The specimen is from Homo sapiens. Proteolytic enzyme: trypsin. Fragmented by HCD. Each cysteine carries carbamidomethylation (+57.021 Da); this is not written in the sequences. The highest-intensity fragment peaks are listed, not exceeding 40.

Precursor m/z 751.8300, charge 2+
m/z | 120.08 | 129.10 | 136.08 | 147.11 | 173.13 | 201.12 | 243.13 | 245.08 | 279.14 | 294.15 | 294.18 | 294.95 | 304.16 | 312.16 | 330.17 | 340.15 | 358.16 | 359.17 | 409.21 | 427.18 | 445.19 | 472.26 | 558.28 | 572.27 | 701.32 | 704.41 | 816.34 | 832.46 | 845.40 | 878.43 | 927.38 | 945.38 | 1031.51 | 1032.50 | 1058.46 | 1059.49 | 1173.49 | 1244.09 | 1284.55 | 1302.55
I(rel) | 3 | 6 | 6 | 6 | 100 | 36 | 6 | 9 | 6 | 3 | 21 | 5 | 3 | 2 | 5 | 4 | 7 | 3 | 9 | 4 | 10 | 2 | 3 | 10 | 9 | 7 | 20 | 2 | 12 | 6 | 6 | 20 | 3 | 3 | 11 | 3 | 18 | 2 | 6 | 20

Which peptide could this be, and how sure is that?
SLEDLQ[Deamidated]DEYDFK
ID confidence: 0.90

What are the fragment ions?
y1 147.11
y2 294.18
y3 409.21
y4 572.27
y5 701.32
y6 816.34
y7 945.38
y8 1058.46
y9 1173.49
y10 1302.55
b2 201.12
b3 330.17
b4 445.19
b5 558.28
y1-H2O 129.10
y7-H2O 927.38
b3-H2O 312.16
b4-H2O 427.18
a2 173.13
int(LE) 243.13
int(ED) 245.08
int(LED-H2O) 340.15
int(LED) 358.16
imm. F 120.08
imm. Y 136.08

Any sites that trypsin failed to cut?
None present.